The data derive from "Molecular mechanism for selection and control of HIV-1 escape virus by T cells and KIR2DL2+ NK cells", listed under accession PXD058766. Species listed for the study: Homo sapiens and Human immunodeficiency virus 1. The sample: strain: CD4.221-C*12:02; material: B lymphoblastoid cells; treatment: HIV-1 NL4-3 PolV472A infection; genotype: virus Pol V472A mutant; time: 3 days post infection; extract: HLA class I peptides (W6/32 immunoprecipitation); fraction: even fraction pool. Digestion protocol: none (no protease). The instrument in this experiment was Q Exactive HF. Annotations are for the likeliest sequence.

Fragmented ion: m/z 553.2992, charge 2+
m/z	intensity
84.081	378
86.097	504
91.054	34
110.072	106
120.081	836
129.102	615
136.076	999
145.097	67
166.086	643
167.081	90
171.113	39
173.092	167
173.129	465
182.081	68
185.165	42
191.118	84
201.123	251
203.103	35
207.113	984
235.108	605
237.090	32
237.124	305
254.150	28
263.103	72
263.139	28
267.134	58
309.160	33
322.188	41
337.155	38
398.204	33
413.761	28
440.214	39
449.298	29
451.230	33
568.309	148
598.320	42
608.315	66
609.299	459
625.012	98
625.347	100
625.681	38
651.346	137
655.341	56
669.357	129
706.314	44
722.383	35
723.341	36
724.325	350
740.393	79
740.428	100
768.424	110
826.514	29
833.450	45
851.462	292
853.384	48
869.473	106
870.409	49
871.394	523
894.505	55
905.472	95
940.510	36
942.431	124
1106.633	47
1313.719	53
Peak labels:
166.086 → y1
237.124 → y2
905.472 → y9
201.123 → b2
598.320 → b6
655.341 → b7
768.424 → b8
869.473 → b9
940.510 → b10
851.462 → b9-H2O
173.129 → a2
740.428 → a8
398.204 → internal KGPD
84.081 → immonium K-NH3
86.097 → immonium L/I
120.081 → immonium F
Candidate: TVKGPDGLTAF
Assignment confidence: firm
Modifications: none; Monoisotopic mass: 1104.5815 Da; Mass error: +2.1 ppm; Intensity explained: 38%; Backbone bonds with an ion: 6 of 10; Protein: Myotrophin (MTPN, P58546); Residues: 95-105